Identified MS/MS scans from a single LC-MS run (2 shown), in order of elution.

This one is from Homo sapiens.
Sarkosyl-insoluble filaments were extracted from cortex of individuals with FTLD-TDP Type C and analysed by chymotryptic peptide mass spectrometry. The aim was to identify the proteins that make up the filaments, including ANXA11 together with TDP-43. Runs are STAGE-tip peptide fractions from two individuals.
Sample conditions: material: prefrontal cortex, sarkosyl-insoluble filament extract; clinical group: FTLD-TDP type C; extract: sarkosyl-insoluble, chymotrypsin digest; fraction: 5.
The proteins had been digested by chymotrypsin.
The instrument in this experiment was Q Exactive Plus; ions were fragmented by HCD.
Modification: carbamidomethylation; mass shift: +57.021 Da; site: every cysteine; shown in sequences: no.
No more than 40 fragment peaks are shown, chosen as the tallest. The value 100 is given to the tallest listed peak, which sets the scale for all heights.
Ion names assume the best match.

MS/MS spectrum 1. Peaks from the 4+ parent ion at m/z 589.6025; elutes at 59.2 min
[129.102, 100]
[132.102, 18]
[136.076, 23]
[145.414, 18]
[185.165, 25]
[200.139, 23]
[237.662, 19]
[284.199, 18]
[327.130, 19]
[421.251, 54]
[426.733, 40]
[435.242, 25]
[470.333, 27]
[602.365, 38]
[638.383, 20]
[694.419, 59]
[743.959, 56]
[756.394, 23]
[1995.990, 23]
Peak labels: 132.102 is y1, 200.139 is b2, 284.199 is int(VIA), 426.733 is b9-17^2, 435.242 is b9^2, 470.333 is y4, 602.365 is y11^2, 694.419 is y13^2, 743.959 is y14^2, 756.394 is b8
Sequence: KAAKDGANIVIAAKTAQPHPKLL
Estimated probability: 90%
Other candidates: none
Precursor error: +0.5 ppm
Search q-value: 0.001
Protein match: Hydroxysteroid dehydrogenase-like protein 2 (HSDL2, Q6YN16)
Order not shown by the fragments: K1-A2, A3-N8, I11-A12, A13-H19, P20-L22

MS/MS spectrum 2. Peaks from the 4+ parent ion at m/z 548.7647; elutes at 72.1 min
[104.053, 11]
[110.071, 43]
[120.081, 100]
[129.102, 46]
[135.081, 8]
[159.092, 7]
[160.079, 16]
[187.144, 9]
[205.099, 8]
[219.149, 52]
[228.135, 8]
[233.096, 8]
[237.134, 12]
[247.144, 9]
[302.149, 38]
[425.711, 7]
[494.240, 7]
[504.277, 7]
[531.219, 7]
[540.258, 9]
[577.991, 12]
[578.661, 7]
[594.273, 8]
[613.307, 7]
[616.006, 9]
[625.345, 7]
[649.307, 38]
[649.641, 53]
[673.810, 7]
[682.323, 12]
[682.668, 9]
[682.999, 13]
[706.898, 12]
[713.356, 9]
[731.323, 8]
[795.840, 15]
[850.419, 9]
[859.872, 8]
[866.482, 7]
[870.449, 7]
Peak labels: 110.071 is immonium H, 120.081 is immonium F, 219.149 is a2, 228.135 is int(GGI), 247.144 is b2, 425.711 is y6^2, 494.240 is y7^2, 594.273 is b11-18^2, 649.307 is y16^3, 649.641 is y16^3 M+1, 673.810 is y10^2, 682.323 is y17^3, 713.356 is y5, 731.323 is y11^2, 795.840 is y12^2, 850.419 is y6
Sequence: FVGGIKEDTEEHHLRDYF
Estimated probability: 90%
Other candidates: none
Precursor error: -1.7 ppm
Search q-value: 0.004
Order not shown by the fragments: G3-K6, T9-E11, L14-F18